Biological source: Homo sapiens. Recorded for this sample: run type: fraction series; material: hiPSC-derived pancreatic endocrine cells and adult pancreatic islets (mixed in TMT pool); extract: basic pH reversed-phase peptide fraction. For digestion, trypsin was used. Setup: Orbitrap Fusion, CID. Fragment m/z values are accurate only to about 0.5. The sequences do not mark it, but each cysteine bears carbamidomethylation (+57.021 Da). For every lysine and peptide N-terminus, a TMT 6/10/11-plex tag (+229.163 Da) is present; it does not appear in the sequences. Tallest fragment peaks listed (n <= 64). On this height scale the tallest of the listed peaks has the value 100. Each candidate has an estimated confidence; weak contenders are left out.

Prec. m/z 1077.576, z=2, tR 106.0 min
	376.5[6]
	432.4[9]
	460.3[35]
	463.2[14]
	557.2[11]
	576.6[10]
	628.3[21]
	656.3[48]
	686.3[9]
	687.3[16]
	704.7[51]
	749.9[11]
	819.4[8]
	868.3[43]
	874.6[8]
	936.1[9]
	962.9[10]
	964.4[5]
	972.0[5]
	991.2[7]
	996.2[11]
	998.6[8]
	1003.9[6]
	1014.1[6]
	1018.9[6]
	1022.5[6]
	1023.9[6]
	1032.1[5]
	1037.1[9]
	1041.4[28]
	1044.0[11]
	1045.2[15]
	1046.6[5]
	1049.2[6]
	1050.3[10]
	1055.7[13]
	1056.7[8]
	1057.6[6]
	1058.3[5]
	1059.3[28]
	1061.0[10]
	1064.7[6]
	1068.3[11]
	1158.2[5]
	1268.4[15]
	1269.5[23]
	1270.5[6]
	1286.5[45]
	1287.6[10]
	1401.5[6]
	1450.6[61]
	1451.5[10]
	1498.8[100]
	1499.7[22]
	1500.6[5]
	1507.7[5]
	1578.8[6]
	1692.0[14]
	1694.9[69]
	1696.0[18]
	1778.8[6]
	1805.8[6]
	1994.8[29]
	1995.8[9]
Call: TEPVPDQD[Dehydrated]ELDQLSK
ID confidence: tentative, 45%
Could also be: TEPVPDQDE[Dehydrated]LDQLSK [speculative, 35%]; TEPVPDQDELD[Dehydrated]QLSK [speculative, 10%]
The peaks do not settle the modification site.
Protein's organism: Homo sapiens; Precursor neutral mass: 2153.137 Da
Ions assigned under the best match: y1 = 376.5, a2 = 432.4, b2 = 460.3, y2 = 463.2, b3 = 557.2, y3 = 576.6, a4 = 628.3, b4 = 656.3, y4-H2O = 686.3, y4-NH3 = 687.3, y4 = 704.7, y11^2 = 749.9, y5 = 819.4, b6 = 868.3, precursor-H2O^2 = 1068.3, y9 = 1286.5, y9 13C = 1287.6, y10 = 1401.5, b11 = 1450.6, b11 13C = 1451.5, y11 = 1498.8, y11 13C = 1499.7, b12 = 1578.8, b13 = 1692.0, y13 = 1694.9, y13 13C = 1696.0, b14 = 1778.8, y14-H2O = 1805.8